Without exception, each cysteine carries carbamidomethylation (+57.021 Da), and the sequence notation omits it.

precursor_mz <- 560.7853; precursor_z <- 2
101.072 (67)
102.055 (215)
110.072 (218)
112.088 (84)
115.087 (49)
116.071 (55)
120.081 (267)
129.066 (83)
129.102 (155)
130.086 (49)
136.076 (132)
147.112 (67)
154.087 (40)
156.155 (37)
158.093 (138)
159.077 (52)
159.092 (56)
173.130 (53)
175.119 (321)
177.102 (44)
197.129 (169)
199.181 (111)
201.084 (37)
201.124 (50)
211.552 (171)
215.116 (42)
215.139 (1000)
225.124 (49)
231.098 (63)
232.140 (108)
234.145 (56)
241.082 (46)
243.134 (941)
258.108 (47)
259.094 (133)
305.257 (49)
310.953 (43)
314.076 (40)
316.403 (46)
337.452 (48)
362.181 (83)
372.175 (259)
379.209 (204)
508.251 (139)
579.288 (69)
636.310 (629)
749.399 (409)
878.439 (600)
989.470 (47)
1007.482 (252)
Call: IEELGAEFGR
Estimated confidence: 99%
Matched intensity: 78% | Organism: Cupriavidus necator | Observed mass: 1119.556 Da
Peak labels: a2 at 215.139, b2 at 243.134, y6 at 636.310, y8 at 878.439, y7 at 749.399, y1 at 175.119, imm(F) at 120.081, b3 at 372.175, y9 at 1007.482, imm(E) at 102.055, y3 at 379.209, y4 at 508.251, y1-NH3 at 158.093, EE internal at 259.094, y2 at 232.140, imm(R-NH3) at 112.088, GA internal at 129.066, y3-NH3 at 362.181, y5 at 579.288, GA-CO internal at 101.072, EE-CO internal at 231.098, b2-H2O at 225.124, GAE internal at 258.108, y9-H2O at 989.470, EE-H2O internal at 241.082, y2-NH3 at 215.116

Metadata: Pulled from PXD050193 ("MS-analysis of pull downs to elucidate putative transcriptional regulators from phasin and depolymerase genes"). Sample organism: Cupriavidus necator H16. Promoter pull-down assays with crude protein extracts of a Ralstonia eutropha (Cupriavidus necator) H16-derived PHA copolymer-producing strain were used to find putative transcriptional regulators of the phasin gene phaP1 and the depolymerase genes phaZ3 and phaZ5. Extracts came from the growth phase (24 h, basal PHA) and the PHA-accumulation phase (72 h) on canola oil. Biotinylated promoter DNA on streptavidin magnetic beads pulled down proteins from French-press lysates. Eluates were separated by SDS-PAGE, then in-gel reduced, alkylated and trypsin-digested, and desalted on C18 StageTips. Analysis used a 50 cm C18 nanoLC column on a Q Exactive HF, DDA top10 HCD. Sample details: strain: Re2058/pCB113 (derived from H16); material: promoter pull-down eluate from crude protein extract; medium: mineral salts medium with canola oil and urea; treatment: promoter DNA pull-down. The proteins had been digested by trypsin. The mass spectrometer used for acquisition was Q Exactive HF. Note that fragments of known charge are reported as if singly charged.